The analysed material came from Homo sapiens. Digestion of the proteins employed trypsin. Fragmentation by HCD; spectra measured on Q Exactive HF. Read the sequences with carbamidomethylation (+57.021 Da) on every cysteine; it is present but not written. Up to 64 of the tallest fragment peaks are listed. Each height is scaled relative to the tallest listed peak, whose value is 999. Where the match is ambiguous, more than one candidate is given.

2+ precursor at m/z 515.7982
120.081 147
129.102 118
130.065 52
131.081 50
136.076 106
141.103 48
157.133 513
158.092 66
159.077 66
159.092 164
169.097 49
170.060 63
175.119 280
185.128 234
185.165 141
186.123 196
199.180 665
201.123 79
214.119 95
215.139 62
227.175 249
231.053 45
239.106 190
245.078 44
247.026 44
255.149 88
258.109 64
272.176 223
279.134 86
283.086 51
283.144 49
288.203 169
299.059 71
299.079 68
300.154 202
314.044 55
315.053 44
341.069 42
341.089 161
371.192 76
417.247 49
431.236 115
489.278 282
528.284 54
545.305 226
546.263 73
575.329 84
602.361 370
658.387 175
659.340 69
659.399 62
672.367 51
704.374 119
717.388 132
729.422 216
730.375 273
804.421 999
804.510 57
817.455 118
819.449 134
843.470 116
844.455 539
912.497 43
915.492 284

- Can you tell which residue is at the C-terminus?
  Residue: arginine (R).

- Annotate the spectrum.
  m/z 158.092: y1-17
m/z 175.119: y1
m/z 199.180: a2
m/z 227.175: b2
m/z 288.203: y2
m/z 489.278: y5
m/z 602.361: y6
m/z 717.388: y7
m/z 804.421: y8

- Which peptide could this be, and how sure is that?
    LLSDIGSGIR (confidence 99%)

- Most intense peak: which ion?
  The signal at m/z 804.421 corresponds to y8, namely the last 8 residues (SDIGSGIR), charge 1+.

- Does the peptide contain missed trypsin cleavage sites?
  The peptide contains none.